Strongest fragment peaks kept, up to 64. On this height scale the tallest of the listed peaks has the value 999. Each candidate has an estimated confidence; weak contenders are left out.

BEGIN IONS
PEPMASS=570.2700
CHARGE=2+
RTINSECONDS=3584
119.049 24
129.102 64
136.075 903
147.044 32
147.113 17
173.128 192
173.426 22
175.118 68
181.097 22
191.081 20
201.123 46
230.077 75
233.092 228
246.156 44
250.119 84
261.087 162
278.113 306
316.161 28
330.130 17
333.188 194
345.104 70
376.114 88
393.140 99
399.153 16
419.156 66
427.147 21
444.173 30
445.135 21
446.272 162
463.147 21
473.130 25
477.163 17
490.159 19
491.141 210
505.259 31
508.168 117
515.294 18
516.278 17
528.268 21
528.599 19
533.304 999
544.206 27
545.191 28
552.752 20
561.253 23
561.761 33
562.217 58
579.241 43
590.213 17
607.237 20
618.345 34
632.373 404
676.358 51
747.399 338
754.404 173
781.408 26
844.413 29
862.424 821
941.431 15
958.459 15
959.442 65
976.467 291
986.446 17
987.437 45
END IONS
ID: YNDDVSLSAR
Certainty: 0.99
Molecular formula: C47H74N14O19; Monoisotopic mass: 1138.5255 Da; Neutral mass: 1138.525 Da; Order not fixed by the main ion series: none
Peaks accounted for:
175.118 y1
246.156 y2
333.188 y3
446.272 y4
533.304 y5
632.373 y6
747.399 y7
862.424 y8
976.467 y9
278.113 b2
393.140 b3
508.168 b4
607.237 b5
316.161 y3-NH3
515.294 y5-H2O
516.278 y5-NH3
844.413 y8-H2O
958.459 y9-H2O
959.442 y9-NH3
261.087 b2-NH3
376.114 b3-NH3
490.159 b4-H2O
491.141 b4-NH3
590.213 b5-NH3
250.119 a2
579.241 a5
561.761 p-NH3^2
173.128 internal SL-CO
201.123 internal SL
230.077 internal ND
330.130 internal DDV
345.104 internal NDD
444.173 internal NDDV
136.075 immonium Y

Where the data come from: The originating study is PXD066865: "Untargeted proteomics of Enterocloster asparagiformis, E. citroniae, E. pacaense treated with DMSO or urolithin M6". Conditions of this sample: material: cell lysate; treatment: vehicle (DMSO); time: 4 h. The proteins were cleaved with trypsin. Mass spectrometer: Orbitrap Fusion.